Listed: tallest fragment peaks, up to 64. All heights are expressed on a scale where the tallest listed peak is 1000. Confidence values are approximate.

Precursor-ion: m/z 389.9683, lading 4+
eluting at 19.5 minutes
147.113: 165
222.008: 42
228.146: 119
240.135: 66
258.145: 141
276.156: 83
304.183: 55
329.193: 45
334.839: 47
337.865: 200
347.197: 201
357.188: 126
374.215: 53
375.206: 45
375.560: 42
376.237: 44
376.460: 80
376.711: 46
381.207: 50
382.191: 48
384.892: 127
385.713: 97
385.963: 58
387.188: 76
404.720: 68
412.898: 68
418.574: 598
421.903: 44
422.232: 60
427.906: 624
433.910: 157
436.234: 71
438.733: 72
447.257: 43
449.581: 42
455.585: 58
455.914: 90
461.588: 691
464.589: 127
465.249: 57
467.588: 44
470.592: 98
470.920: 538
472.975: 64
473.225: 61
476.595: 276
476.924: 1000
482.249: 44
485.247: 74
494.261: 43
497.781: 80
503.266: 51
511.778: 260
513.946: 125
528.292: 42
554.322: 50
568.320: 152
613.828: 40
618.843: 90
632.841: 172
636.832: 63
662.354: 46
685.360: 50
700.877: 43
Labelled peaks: y1 = 147.113; b2 = 228.146; y2-H2O = 258.145; y2 = 276.156; b7+++ = 304.183; a3 = 329.193; b8+++ = 347.197; b3 = 357.188; b9+++ = 384.892; precursor-NH3++++ = 385.713; precursor-NH3++++ isotope = 385.963; y3-H2O = 387.188; b10+++ = 427.906; b7-NH3++ = 447.257; y11+++ = 467.588; b11+++ = 470.920; b4 = 485.247; b8-NH3++ = 511.778; y8-NH3++ = 528.292; b9-NH3++ = 568.320; b10-NH3++ = 632.841; y11++ = 700.877
Plausible peptides: {"RAEQLRRELEEK": "99%"}
Chemical formula: C64H113N23O22; Monoisotopic mass: 1555.8431 Da; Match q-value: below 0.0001; From protein: Kinesin-like protein KIF3A (KIF3A, Q9Y496); Organism: Homo sapiens; Neutral mass: 1555.844 Da

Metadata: Species listed for the study: Homo sapiens and Mus musculus. Experimental condition: genotype: JMJD5 catalytically dead mutant. Cleaved with trypsin. MS/MS on Orbitrap Fusion Lumos, fragmentation by HCD.